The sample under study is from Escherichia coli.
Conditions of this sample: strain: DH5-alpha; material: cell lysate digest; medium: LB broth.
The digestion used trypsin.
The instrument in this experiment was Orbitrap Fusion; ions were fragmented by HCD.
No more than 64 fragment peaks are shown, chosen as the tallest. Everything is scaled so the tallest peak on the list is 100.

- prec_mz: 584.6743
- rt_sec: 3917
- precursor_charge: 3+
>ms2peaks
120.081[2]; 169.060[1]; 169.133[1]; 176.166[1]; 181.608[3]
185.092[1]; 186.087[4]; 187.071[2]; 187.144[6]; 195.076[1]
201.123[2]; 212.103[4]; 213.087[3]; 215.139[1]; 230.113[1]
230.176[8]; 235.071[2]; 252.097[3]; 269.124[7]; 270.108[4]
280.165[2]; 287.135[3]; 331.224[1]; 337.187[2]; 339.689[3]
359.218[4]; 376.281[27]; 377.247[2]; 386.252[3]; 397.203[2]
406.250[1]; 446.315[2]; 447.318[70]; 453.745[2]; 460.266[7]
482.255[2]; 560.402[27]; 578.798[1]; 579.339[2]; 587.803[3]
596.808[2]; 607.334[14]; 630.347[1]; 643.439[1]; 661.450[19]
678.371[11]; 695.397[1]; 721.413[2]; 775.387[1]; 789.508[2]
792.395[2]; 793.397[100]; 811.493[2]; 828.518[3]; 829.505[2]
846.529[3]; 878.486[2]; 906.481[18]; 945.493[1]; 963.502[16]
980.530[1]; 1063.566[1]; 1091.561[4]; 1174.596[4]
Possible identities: {"[TMT6plex]-ETFADIGQTLAK[TMT6plex]": "99%"}
Modified residues: a TMT 6/10/11-plex tag on the N-terminus and a TMT 6/10/11-plex tag on K12
Calculated mass: 1750.9871 Da
Mass error: +8.0 ppm
Share of listed intensity explained: 85%
Bond coverage: 11 of 11
Protein match: Phosphopentomutase (deoB, P0A6K8)
Residues: 382-393
Species: Escherichia coli
Neutral mass: 1751.001 Da
Order not fixed by the main ion series: none
Marked peaks:
immonium F 120.081
GQ internal 186.087
AD internal 187.071
TL-CO internal 187.144
QT-H2O internal 212.103
TL internal 215.139
QT internal 230.113
GQT-H2O internal 269.124
GQT internal 287.135
y4^2 331.224
b1 359.218
y1 376.281
y5-H2O^2 386.252
y2 447.318
b2 460.266
y3 560.402
a3 579.339
b3 607.334
y4-H2O 643.439
y4 661.450
b4 678.371
b5-H2O 775.387
y5 789.508
b5 793.397
y6-H2O 828.518
y6-NH3 829.505
y6 846.529
a6 878.486
b6 906.481
b7-H2O 945.493
b7 963.502
a8 1063.566
b8 1091.561
b9-H2O 1174.596